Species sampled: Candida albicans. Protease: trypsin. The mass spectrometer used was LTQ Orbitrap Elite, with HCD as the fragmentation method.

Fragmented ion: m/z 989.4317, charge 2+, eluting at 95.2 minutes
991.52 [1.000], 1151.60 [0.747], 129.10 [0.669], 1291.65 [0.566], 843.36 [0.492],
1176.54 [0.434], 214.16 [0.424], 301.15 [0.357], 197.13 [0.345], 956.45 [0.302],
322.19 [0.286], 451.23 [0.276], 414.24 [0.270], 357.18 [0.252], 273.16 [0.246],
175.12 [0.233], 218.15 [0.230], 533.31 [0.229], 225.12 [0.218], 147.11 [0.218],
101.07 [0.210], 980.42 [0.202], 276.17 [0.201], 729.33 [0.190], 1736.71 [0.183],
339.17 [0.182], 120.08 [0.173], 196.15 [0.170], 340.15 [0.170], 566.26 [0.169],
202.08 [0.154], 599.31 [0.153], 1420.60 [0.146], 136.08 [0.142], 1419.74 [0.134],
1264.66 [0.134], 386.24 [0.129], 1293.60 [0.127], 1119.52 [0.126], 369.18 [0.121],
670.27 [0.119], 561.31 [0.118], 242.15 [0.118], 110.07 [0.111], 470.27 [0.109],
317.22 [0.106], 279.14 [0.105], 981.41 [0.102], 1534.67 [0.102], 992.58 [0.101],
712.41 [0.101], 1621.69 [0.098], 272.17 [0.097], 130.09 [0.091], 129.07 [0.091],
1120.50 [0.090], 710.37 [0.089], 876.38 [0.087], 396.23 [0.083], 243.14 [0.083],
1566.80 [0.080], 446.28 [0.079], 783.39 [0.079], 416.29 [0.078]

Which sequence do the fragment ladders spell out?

The precursor, m/z 989.4317 with charge state 2+, has neutral mass 1976.849 Da.

y ladder, read from the C-terminal end, beginning with water plus a proton (19.018):
y1 175.12: +156.10 = R
y2 322.19: +147.07 = F
y3 451.23: +129.04 = E
y4 566.26: +115.03 = D
y5 729.33: +163.07 = Y
y6 843.36: +114.03 = N
y7 956.45: +113.09 = L/I
y8 1119.52: +163.07 = Y
y9 1176.54: +57.02 = G
y11 1420.60: +244.06 = a gap, perhaps D + E
y13 1621.69: +201.09 = a gap, perhaps N + S
y14 1736.71: +115.02 = D
Remaining mass between the last y ion and MH+: 241.15 = a gap, perhaps L/I + Q

The b ions, taken from the N-terminus, build up from a proton (1.007):
b2 242.15: +241.14 = a gap, perhaps L/I + Q
b3 357.18: +115.03 = D

These steps get as far as [241.14 Da]D[201.09 Da][244.06 Da]GYLNYDEFR, leaving the gaps open. L stands for leucine or isoleucine, which have the same mass.

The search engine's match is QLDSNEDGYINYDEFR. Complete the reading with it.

241.14 Da is QL, whose residues add up to 241.143.
201.09 Da is SN, whose residues add up to 201.075.
244.06 Da is ED, whose residues add up to 244.070.
Peptide mass: 1976.839 Da (calculated).

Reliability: near certain
Peaks accounted for: 843.36 y6+; 1176.54 y9+; 214.16 a2+; 956.45 y7+; 322.19 y2+; 451.23 y3+; 357.18 b3+; 175.12 y1+; 225.12 b2-NH3+; 101.07 a1+; 980.42 precursor-H2O++; 729.33 y5+; 1736.71 y14+; 339.17 b3-H2O+; 120.08 imm. F; 340.15 b3-NH3+; 566.26 y4+; 1420.60 y11+; 136.08 imm. Y; 1119.52 y8+; 670.27 b6-NH3+; 242.15 b2+; 1534.67 y12+; 1621.69 y13+